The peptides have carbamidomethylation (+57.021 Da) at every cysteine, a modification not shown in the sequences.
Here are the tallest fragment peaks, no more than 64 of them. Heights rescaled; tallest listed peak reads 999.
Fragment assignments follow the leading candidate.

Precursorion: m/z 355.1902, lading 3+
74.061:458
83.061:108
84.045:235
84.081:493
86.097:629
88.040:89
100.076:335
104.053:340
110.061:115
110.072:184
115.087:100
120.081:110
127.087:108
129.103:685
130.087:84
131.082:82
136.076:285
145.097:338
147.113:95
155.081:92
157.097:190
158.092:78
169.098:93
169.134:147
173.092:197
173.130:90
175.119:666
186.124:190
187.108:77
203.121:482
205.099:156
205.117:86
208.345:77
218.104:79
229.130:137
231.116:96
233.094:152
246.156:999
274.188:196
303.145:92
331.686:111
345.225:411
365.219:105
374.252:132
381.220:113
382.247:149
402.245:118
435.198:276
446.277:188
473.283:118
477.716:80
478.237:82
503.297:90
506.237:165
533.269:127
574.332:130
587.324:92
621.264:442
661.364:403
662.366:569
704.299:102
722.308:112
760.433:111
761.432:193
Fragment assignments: {"129.103": "y1-H2O", "84.081": "immonium K-NH3", "74.061": "y1(2+)", "661.364": "y6", "104.053": "immonium M", "145.097": "a2", "84.045": "immonium E-H2O", "173.092": "b2", "374.252": "y3", "574.332": "y5", "760.433": "y7", "147.113": "y1", "155.081": "b2-H2O", "503.297": "y4", "130.087": "y1-NH3"}
Rank 1: ATMVSAEARK
Chance of being right: 99%
PTMs: none | Error: -0.4 ppm | Backbone bonds with an ion: 7 of 9 | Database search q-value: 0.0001 | Order not fixed by the main ion series: A1-T2, A8-R9

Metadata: The sample derives from Burkholderia sp. H5.7(2011). Conditions of this sample: strain: SRS-46; genome: SAMN08567954; material: cells; treatment: untreated (no uranium); dose: 0 µM uranium; time: 1 day; medium: 4 M medium with 0.04% yeast extract. Protease used: trypsin. What were the spectra measured on? Q Exactive.